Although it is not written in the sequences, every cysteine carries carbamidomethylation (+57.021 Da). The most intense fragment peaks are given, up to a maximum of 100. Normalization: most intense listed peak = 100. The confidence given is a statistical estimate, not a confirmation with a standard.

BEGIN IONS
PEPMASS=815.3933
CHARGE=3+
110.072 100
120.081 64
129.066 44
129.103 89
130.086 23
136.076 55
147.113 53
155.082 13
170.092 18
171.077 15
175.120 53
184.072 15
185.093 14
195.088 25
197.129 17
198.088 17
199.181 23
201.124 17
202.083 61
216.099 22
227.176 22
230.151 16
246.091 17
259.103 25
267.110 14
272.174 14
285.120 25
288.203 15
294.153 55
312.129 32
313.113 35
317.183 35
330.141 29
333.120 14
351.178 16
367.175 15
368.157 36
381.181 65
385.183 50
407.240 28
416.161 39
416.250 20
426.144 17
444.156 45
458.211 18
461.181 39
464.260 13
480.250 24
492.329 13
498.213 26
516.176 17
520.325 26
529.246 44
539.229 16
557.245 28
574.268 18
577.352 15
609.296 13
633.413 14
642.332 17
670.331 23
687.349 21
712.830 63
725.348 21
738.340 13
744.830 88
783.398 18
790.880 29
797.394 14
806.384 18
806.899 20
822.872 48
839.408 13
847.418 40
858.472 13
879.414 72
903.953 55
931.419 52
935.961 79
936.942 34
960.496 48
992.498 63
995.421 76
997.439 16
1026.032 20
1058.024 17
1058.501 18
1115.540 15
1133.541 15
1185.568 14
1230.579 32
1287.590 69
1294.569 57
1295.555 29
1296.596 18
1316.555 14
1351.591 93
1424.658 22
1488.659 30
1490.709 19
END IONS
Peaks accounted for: {"y1": 147.113, "y2": 294.153, "y3": 381.181, "y4": 480.250, "y5": 609.296, "y6": 738.340, "y8": 995.421, "y8(2+)": 498.213, "y11": 1294.569, "y12": 1351.591, "y13": 1488.659, "y13(2+)": 744.830, "y15(2+)": 822.872, "y16(2+)": 879.414, "y17(2+)": 935.961, "y18(2+)": 992.498, "y19(2+)": 1058.024, "b2": 129.066, "b3": 216.099, "b4": 330.141, "b5": 461.181, "b6": 574.268, "b7": 687.349, "y1-H2O": 129.103, "y1-NH3": 130.086, "y2-CH4SO": 230.151, "y3-CH4SO": 317.183, "y4-CH4SO": 416.250, "y8-CH4SO": 931.419, "y11-CH4SO": 1230.579, "y12-CH4SO": 1287.590, "y13-CH4SO": 1424.658, "y13-CH4SO(2+)": 712.830, "y15-CH4SO(2+)": 790.880, "y16-CH4SO(2+)": 847.418, "y17-CH4SO(2+)": 903.953, "y18-CH4SO(2+)": 960.496, "b3-H2O": 198.088, "b4-H2O": 312.129, "b4-NH3": 313.113, "b5-NH3": 444.156, "b6-NH3": 557.245, "b7-NH3": 670.331, "b8-NH3": 783.398, "internal GP": 155.082, "internal SN-H2O": 184.072, "internal HG": 195.088, "internal LL-CO": 199.181, "internal SN": 202.083, "internal LL": 227.176, "internal NM": 246.091, "internal GSN": 259.103, "internal GVHG": 351.178, "internal IGVH": 407.240, "internal PCEE": 516.176, "Imm-H": 110.072}
Possible sequences:
1. AGSNMLLIGVHGPTTPCEEVSM[Oxidation]K | very high
Molecular formula: C102H170N28O35S3
Theoretical neutral mass: 2443.1546 Da
Error: +1.4 ppm
Backbone bonds with an ion: 17 of 22
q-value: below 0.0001
From protein: Filamin-B (FLNB, O75369)
Residues: 2540-2562
Organism: Homo sapiens
Observed mass: 2443.158 Da
Residues whose order the peaks leave open: A1-G2, G9-V10, P13-T15, P16-C17

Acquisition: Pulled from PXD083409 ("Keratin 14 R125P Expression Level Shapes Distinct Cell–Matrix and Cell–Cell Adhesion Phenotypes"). The sample comes from Homo sapiens. The sample: material: integrin adhesion complexes from keratinocytes; time: 72 h culture; extract: DTBP-crosslinked integrin adhesion complex isolation, in-gel trypsin digestion. The protease here was trypsin. MS used: Q Exactive HF.